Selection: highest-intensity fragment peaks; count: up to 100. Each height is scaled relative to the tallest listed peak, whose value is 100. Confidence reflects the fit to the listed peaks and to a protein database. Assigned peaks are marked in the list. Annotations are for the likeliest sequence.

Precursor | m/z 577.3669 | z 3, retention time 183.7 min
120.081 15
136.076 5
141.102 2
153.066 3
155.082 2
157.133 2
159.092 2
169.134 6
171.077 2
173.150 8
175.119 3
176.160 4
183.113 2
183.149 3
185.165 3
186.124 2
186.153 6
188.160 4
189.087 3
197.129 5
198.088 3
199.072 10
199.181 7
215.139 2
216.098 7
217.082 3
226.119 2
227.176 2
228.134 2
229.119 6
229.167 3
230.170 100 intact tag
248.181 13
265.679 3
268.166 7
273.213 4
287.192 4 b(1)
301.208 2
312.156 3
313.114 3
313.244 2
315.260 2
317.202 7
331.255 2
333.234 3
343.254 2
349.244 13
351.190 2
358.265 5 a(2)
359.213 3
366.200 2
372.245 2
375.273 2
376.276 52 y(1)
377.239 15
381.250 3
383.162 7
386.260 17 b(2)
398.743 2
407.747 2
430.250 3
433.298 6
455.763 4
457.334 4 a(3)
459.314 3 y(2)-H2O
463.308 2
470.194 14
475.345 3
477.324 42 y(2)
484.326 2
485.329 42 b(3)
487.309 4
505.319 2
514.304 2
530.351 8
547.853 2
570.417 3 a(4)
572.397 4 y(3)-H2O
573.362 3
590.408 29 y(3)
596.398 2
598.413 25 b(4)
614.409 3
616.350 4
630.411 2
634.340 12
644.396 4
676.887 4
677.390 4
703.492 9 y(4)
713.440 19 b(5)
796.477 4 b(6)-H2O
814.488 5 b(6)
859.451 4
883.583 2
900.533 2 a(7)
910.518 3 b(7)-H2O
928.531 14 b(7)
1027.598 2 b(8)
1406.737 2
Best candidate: [TMT6plex]-GVVIDTNVILTK[TMT6plex]
Match confidence: 99%
PTMs: a TMT 6/10/11-plex tag on the N-terminus and a TMT 6/10/11-plex tag on K12
Calculated monoisotopic mass: 1729.0755 Da
Share of listed intensity explained: 54%
Cleavages seen: 11 of 11
Source protein: Tryptophan synthase (EMIHUDRAFT_427526, R1C2B5)
Residues: 727-738
Organism: Emiliania huxleyi
Precursor neutral mass: 1729.079 Da
Order not shown by the fragments: none

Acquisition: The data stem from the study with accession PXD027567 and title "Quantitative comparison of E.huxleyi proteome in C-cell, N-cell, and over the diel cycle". The sample was prepared from Emiliania huxleyi. Cells sonicated in SDS buffer, FASP/on-filter tryptic digest, TMT labelling, C18 desalting; nanoLC (EASY-nLC 1000, C18, 4 h gradient) on Q Exactive HF. Cleavage enzyme: trypsin. Instrument: Q Exactive HF, HCD.